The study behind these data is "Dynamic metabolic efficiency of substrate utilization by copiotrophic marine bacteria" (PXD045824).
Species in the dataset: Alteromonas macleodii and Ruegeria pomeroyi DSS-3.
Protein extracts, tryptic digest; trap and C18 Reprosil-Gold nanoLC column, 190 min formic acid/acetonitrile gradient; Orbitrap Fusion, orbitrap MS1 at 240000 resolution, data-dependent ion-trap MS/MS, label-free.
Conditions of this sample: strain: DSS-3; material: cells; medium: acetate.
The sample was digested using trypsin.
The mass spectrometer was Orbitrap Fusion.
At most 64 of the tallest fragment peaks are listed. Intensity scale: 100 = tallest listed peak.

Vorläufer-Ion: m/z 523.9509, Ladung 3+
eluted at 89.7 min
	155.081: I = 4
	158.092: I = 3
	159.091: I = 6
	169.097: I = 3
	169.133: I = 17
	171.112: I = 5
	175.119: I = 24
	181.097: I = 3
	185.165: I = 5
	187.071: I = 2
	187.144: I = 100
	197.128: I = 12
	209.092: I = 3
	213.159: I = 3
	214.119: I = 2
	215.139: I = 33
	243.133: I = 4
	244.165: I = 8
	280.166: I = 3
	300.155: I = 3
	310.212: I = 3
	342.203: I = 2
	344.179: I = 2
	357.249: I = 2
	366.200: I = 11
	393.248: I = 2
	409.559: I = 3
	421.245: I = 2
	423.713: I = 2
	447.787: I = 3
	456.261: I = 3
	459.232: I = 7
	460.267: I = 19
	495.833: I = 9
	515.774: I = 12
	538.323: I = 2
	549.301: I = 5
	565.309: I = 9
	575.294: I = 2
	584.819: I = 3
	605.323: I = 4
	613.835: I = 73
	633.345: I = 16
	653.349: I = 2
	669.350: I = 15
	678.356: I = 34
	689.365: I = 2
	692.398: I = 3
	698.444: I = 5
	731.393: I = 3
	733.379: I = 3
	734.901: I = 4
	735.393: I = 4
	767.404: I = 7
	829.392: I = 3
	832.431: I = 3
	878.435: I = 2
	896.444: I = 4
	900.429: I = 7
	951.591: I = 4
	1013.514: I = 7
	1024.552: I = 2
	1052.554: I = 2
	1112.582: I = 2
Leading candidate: TLEPVLADRDWVR - secure
Modified residues: none
Theoretical neutral mass: 1568.8311 Da
Error: -0.1 ppm
Explained intensity: 75%
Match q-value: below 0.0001
Species: Ruegeria pomeroyi
Ion assignments: y1-NH3 at 158.092, imm W at 159.091, y1 at 175.119, internal VL-CO at 185.165, internal AD at 187.071, a2 at 187.144, b2-H2O at 197.128, internal VL at 213.159, b2 at 215.139, internal LE at 243.133, internal LAD at 300.155, internal PVL at 310.212, b3 at 344.179, y5^2+ at 366.200, y10^3+ at 409.559, y6^2+ at 423.713, y7^2+ at 459.232, y3 at 460.267, y8^2+ at 515.774, y9^2+ at 565.309, y4 at 575.294, y10-NH3^2+ at 605.323, y10^2+ at 613.835, y11-H2O^2+ at 669.350, y11^2+ at 678.356, b12-H2O^2+ at 689.365, y5 at 731.393, y12^2+ at 734.901, y6-NH3 at 829.392, y7-NH3 at 900.429, y8-NH3 at 1013.514, y9-NH3 at 1112.582